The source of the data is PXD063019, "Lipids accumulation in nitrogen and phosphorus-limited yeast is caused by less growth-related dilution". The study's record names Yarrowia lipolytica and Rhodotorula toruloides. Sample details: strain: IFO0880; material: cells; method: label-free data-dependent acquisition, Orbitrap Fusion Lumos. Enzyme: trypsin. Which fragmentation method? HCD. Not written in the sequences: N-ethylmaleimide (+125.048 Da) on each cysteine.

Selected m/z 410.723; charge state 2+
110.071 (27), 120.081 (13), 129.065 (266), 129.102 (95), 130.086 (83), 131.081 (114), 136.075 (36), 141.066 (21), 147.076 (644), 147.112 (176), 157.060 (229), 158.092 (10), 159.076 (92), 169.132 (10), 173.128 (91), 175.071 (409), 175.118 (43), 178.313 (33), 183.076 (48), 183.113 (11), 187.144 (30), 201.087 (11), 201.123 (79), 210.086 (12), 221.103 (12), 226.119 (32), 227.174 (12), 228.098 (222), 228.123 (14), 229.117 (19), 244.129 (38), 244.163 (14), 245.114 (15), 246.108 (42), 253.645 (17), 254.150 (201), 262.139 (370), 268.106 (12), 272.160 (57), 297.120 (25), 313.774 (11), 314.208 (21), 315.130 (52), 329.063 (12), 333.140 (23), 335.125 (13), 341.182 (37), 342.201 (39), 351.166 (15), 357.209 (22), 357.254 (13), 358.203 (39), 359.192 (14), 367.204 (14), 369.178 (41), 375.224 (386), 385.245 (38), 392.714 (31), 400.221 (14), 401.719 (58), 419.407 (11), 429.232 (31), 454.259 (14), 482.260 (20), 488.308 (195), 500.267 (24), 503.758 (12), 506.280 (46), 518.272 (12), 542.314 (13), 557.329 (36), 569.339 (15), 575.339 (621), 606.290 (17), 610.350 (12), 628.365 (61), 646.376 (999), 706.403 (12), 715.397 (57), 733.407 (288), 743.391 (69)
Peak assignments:
* 147.11 = y1
* 262.14 = y2
* 375.22 = y3
* 488.31 = y4
* 575.34 = y5
* 646.38 = y6
* 733.41 = y7
* 367.20 = y7++
* 175.07 = b2
* 246.11 = b3
* 333.14 = b4
* 129.10 = y1-H2O
* 130.09 = y1-NH3
* 244.13 = y2-H2O
* 245.11 = y2-NH3
* 357.21 = y3-H2O
* 557.33 = y5-H2O
* 628.37 = y6-H2O
* 715.40 = y7-H2O
* 157.06 = b2-H2O
* 228.10 = b3-H2O
* 315.13 = b4-H2O
* 147.08 = a2
* 401.72 = precursor-H2O++
* 131.08 = SA-CO internal
* 141.07 = SA-H2O internal
* 159.08 = SA internal
* 173.13 = SI-CO internal
* 183.11 = SI-H2O internal
* 201.12 = SI internal
* 227.17 = IL internal
* 229.12 = LD internal
* 254.15 = ASI-H2O internal
* 272.16 = ASI internal
* 314.21 = SIL internal
* 342.20 = ILD internal
* 359.19 = SASI internal
* 385.25 = ASIL internal
* 429.23 = SILD internal
Top candidate: SSASILDK
Conf.: 99%
Modified residues: none; Molecular formula: C34H61N9O14; Calculated mass: 819.4338 Da; Bonds covered: 7 of 7; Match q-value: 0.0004